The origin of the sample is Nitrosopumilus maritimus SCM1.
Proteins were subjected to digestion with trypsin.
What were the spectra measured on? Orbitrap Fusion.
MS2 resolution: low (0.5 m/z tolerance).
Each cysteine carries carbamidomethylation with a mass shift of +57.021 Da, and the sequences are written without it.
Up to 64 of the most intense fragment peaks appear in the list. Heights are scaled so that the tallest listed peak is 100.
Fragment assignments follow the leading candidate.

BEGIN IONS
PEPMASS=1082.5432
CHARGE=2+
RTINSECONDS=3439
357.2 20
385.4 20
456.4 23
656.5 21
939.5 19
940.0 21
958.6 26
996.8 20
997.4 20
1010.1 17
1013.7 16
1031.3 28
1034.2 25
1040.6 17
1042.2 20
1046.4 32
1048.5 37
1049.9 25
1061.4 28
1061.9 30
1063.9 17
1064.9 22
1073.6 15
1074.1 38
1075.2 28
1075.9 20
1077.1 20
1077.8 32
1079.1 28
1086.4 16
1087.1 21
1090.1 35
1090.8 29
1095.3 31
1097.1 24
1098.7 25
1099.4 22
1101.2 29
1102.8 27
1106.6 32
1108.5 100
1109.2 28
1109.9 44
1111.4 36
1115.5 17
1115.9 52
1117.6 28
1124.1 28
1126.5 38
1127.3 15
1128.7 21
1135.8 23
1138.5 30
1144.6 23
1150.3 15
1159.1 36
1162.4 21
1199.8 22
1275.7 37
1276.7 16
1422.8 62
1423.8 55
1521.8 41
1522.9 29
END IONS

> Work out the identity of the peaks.
  385.4 y3+
  456.4 y4+
  656.5 y6+
  1013.7 y9+
  1128.7 y10+
  1275.7 y11+
  1422.8 y12+
  1521.8 y13+
  939.5 y16++
  1073.6 prec-H2O++
  1276.7 y11+ 13C
  1423.8 y12+ 13C
  1522.9 y13+ 13C

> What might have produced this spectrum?
- QSAPCVVFFDEIDSIAPIR - firm

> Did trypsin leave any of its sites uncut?
No missed sites.